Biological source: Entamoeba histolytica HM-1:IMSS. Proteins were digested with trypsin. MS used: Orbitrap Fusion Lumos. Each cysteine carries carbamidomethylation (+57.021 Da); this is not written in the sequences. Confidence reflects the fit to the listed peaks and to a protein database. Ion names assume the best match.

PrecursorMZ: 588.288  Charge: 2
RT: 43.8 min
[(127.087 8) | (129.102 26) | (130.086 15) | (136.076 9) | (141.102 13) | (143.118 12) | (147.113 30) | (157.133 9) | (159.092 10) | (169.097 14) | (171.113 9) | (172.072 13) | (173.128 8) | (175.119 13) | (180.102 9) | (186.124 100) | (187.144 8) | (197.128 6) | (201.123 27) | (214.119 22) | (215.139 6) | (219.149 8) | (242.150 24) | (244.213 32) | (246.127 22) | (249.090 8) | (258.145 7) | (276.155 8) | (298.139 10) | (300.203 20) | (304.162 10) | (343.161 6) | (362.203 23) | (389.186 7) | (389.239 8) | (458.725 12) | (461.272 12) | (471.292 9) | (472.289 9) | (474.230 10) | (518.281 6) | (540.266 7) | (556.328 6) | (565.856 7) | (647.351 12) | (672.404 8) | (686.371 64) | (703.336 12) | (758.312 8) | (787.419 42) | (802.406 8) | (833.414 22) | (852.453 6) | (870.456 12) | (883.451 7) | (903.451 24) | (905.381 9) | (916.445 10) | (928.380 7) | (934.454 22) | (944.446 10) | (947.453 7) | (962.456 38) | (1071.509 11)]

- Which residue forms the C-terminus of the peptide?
  K, that is, lysine.

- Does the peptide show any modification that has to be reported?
  No, none.

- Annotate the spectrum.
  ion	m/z
y1 +K	147.113
y3 +NT	362.203
y4 +V	461.272
y5 +W	647.351
y7 +GE	833.414
y8 +E	962.456
b2 +NV	214.119
b3 +E	343.161
y1-H2O	129.102
y1-NH3	130.086
y8-H2O	944.446
a2	186.124
imm W	159.092

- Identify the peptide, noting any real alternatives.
  #1 NVEGEWVNTK | 99%
Probable co-eluting peptide: AGLM(+15.99)TPAEIEK, charge 2, m/z 588.30; its peaks: b3 242.150, y2 276.155, b4 389.186, y3 389.239, y4 518.281, y6 686.371, y7 787.419, y8 934.454